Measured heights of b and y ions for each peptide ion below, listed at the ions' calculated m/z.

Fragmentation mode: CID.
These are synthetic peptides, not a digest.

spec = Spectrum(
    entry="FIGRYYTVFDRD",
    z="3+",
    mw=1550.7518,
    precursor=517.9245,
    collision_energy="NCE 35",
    peakList=[(261.160, 120, "b2"), (276.624, 120, "y4²⁺"), (290.146, 20, "y2"), (326.158, 100, "y5²⁺"), (376.682, 40, "y6²⁺"), (400.708, 50, "b6²⁺"), (405.173, 160, "y3"), (451.232, 150, "b7²⁺"), (474.282, 50, "b4"), (500.766, 220, "b8²⁺"), (552.241, 829, "y4"), (574.300, 60, "b9²⁺"), (617.796, 10, "y9²⁺"), (631.814, 20, "b10²⁺"), (637.346, 490, "b5"), (646.307, 999, "y10²⁺"), (651.310, 180, "y5"), (702.849, 60, "y11²⁺"), (709.864, 20, "b11²⁺"), (752.357, 100, "y6"), (800.409, 50, "b6"), (901.457, 100, "b7"), (1000.525, 50, "b8")]
)

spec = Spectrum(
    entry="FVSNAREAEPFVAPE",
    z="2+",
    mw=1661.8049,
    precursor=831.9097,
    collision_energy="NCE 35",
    peakList=[(245.113, 190, "y2"), (316.150, 210, "y3"), (415.219, 90, "y4"), (551.270, 10, "b10²⁺"), (562.287, 10, "y5"), (624.804, 60, "b11²⁺"), (659.340, 460, "y6"), (665.325, 20, "y12²⁺"), (674.338, 150, "b12²⁺"), (675.357, 120, "b6"), (708.841, 40, "y13²⁺"), (709.857, 689, "b13²⁺"), (758.376, 150, "y14²⁺"), (788.383, 90, "y7"), (804.400, 20, "b7"), (875.437, 120, "b8"), (1004.480, 659, "b9"), (1101.532, 30, "b10"), (1144.563, 20, "y10"), (1248.601, 80, "b11"), (1347.669, 659, "b12"), (1416.675, 20, "y13"), (1418.706, 999, "b13")]
)

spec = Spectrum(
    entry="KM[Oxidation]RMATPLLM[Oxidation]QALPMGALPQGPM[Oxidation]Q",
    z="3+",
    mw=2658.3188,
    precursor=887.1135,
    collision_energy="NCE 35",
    peakList=[(391.165, 23, "y3"), (432.239, 69, "b3"), (448.186, 46, "y4"), (473.254, 34, "b8²⁺"), (529.796, 80, "b9²⁺"), (563.279, 11, "b4"), (576.245, 23, "y5"), (603.314, 69, "b10²⁺"), (634.316, 34, "b5"), (667.343, 80, "b11²⁺"), (673.297, 276, "y6"), (702.862, 253, "b12²⁺"), (735.364, 80, "b6"), (759.404, 999, "b13²⁺"), (786.381, 80, "y7"), (807.930, 57, "b14²⁺"), (832.417, 138, "b7"), (857.419, 184, "y8"), (873.450, 46, "b15²⁺"), (901.961, 46, "b16²⁺"), (914.440, 46, "y9"), (937.480, 103, "b17²⁺"), (945.501, 161, "b8"), (994.022, 505, "b18²⁺"), (1042.548, 46, "b19²⁺"), (1045.480, 57, "y10"), (1058.585, 115, "b9"), (1106.577, 390, "b20²⁺"), (1135.088, 149, "b21²⁺"), (1142.533, 758, "y11"), (1183.614, 34, "b22²⁺"), (1192.601, 46, "y22²⁺"), (1205.620, 34, "b10"), (1255.617, 80, "y12"), (1257.132, 551, "b23²⁺"), (1266.119, 126, "y23²⁺"), (1326.654, 46, "y13"), (1333.679, 11, "b11"), (1454.713, 23, "y14"), (1601.748, 11, "y15")]
)

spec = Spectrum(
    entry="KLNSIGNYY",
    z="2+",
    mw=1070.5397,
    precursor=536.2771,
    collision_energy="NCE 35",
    peakList=[(182.081, 380, "y1"), (242.186, 140, "b2"), (345.145, 300, "y2"), (356.229, 130, "b3"), (364.208, 10, "b7²⁺"), (443.261, 100, "b4"), (445.740, 330, "b8²⁺"), (459.187, 40, "y3"), (516.209, 360, "y4"), (556.345, 669, "b5"), (613.367, 60, "b6"), (629.293, 100, "y5"), (716.325, 130, "y6"), (727.410, 340, "b7"), (830.368, 50, "y7"), (890.473, 999, "b8")]
)

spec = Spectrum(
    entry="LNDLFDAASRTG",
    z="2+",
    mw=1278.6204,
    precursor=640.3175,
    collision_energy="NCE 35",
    peakList=[(228.134, 80, "b2"), (333.188, 170, "y3"), (343.161, 410, "b3"), (412.698, 20, "y8²⁺"), (420.220, 579, "y4"), (456.245, 220, "b4"), (469.241, 20, "y9²⁺"), (491.257, 490, "y5"), (526.754, 20, "y10²⁺"), (552.278, 719, "b10²⁺"), (562.294, 450, "y6"), (583.775, 50, "y11²⁺"), (603.314, 949, "b5"), (677.321, 889, "y7"), (718.341, 190, "b6"), (789.378, 150, "b7"), (824.390, 999, "y8"), (860.415, 220, "b8"), (937.474, 190, "y9"), (947.447, 80, "b9"), (1052.501, 340, "y10"), (1103.548, 350, "b10"), (1166.544, 30, "y11")]
)

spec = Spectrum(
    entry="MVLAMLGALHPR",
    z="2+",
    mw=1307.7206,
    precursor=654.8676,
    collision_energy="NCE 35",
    peakList=[(231.116, 130, "b2"), (272.172, 709, "y2"), (325.690, 30, "y6²⁺"), (344.200, 180, "b3"), (382.232, 60, "y7²⁺"), (409.231, 799, "y3"), (415.237, 320, "b4"), (447.753, 120, "y8²⁺"), (483.271, 240, "y9²⁺"), (519.285, 80, "b10²⁺"), (522.315, 410, "y4"), (539.813, 639, "y10²⁺"), (546.278, 430, "b5"), (567.812, 50, "b11²⁺"), (589.347, 100, "y11²⁺"), (593.352, 400, "y5"), (650.373, 849, "y6"), (659.362, 20, "b6"), (716.383, 120, "b7"), (763.457, 999, "y7"), (787.420, 360, "b8"), (894.498, 669, "y8"), (900.505, 380, "b9"), (965.535, 380, "y9"), (1037.563, 899, "b10"), (1078.619, 270, "y10"), (1134.616, 60, "b11"), (1177.687, 10, "y11")]
)

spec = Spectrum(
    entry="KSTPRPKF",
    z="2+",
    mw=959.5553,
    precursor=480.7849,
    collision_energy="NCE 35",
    peakList=[(166.086, 30, "y1"), (216.134, 40, "b2"), (294.181, 10, "y2"), (317.182, 40, "b3"), (322.698, 20, "y5²⁺"), (373.221, 60, "y6²⁺"), (391.234, 120, "y3"), (398.245, 819, "b7²⁺"), (414.235, 20, "b4"), (416.737, 130, "y7²⁺"), (570.336, 90, "b5"), (644.388, 460, "y5"), (667.389, 110, "b6"), (745.436, 360, "y6"), (795.484, 20, "b7"), (832.468, 999, "y7")]
)

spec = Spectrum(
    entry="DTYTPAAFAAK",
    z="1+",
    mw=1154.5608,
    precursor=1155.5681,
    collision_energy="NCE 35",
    peakList=[(436.255, 160, "y4"), (481.193, 20, "b4"), (507.293, 150, "y5"), (578.330, 40, "y6"), (649.283, 20, "b6"), (675.382, 999, "y7"), (720.320, 80, "b7"), (776.430, 210, "y8"), (867.388, 160, "b8"), (938.425, 220, "b9"), (939.493, 140, "y9"), (1009.463, 240, "b10"), (1040.541, 769, "y10")]
)

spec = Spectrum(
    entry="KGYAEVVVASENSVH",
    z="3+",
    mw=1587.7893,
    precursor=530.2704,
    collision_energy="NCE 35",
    peakList=[(156.077, 30, "y1"), (255.145, 20, "y2"), (293.135, 20, "y5²⁺"), (324.671, 10, "b6²⁺"), (336.651, 130, "y6²⁺"), (342.177, 60, "y3"), (372.170, 290, "y7²⁺"), (374.205, 230, "b7²⁺"), (420.224, 30, "b4"), (421.704, 200, "y8²⁺"), (423.740, 490, "b8²⁺"), (456.220, 260, "y4"), (459.258, 999, "b9²⁺"), (471.238, 80, "y9²⁺"), (502.774, 440, "b10²⁺"), (520.772, 170, "y10²⁺"), (549.267, 60, "b5"), (567.295, 140, "b11²⁺"), (585.263, 210, "y5"), (620.812, 20, "y12²⁺"), (624.317, 80, "b12²⁺"), (648.335, 250, "b6"), (667.833, 60, "b13²⁺"), (672.295, 679, "y6"), (702.344, 20, "y13²⁺"), (717.367, 70, "b14²⁺"), (730.854, 110, "y14²⁺"), (743.332, 320, "y7"), (747.404, 559, "b7"), (842.400, 110, "y8"), (846.472, 330, "b8"), (917.509, 130, "b9")]
)